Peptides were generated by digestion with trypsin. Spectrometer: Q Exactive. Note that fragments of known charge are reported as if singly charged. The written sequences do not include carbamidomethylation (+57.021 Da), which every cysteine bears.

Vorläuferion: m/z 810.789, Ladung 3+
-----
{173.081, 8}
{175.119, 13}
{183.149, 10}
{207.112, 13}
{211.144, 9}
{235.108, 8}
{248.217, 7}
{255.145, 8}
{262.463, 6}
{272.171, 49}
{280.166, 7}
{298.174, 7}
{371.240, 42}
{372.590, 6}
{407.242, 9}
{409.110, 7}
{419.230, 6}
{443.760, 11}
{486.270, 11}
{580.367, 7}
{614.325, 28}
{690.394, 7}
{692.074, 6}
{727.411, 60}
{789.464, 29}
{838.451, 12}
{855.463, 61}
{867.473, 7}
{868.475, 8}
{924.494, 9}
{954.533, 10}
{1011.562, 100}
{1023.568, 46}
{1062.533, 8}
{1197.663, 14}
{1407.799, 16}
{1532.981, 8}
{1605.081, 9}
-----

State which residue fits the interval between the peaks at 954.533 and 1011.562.
Gap: 57.029 | Match: glycine (G) | Residue mass: 57.021

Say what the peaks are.
175.119: y1, 272.171: y2, 371.240: y3, 486.270: y4, 614.325: y5, 727.411: y6, 855.463: y7, 954.533: y8, 1011.562: y9, 1197.663: y11, 1407.799: y13, 235.108: b2, 867.473: b8, 924.494: b9, 1023.568: b10, 255.145: y2-17, 838.451: y7-17, 419.230: y7-18^2, 207.112: a2, 183.149: int(PL-28), 211.144: int(PL), 280.166: int(PLS-18), 298.174: int(PLS), 407.242: int(VHLG)

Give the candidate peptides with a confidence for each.
- FSPSVVHLGVPLSVGVQLQDVPR - 99%

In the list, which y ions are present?
y1, y2, y3, y4, y5, y6, y7, y8, y9, y11 and y13.

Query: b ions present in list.
b2, b8, b9 and b10.

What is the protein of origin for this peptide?
Complement C4-A (C4A, P0C0L4), residues 26 to 48 (other genes whose proteins hold it: 1).